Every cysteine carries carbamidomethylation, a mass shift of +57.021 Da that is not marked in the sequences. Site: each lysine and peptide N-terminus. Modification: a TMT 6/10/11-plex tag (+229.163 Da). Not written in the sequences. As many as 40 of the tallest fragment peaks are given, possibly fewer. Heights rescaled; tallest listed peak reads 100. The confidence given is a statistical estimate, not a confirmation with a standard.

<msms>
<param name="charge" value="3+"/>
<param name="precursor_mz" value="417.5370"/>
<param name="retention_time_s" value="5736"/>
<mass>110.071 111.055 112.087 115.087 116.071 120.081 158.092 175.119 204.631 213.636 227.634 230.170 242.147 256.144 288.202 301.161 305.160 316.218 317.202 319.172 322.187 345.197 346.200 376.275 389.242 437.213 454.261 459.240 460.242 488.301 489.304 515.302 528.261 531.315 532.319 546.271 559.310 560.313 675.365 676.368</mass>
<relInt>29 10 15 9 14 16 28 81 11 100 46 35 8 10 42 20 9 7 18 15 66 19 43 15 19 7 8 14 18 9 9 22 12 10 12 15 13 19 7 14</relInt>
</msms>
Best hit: SHGSTDDFR (secure, 99%)
Mass error: +0.1 ppm | Intensity explained: 42% | Bond coverage: 6 of 8 | Protein's organism: Chlamydomonas reinhardtii | Order taken from the database: S4-D6
Matched peaks: {"175.119": "y1", "322.187": "y2", "227.634": "b2++", "230.170": "intact tag", "110.071": "immonium H", "158.092": "y1-NH3", "317.202": "b1", "120.081": "immonium F", "112.087": "immonium R-NH3", "256.144": "b3++", "305.160": "y2-NH3", "454.261": "b2", "437.213": "y3"}

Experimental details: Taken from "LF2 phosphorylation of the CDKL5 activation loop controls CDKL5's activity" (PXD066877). Sample: Chlamydomonas reinhardtii. Sample details: method: TMT 6-plex, Q Exactive Plus. The proteins were cleaved with trypsin. The peptide ions were fragmented by HCD.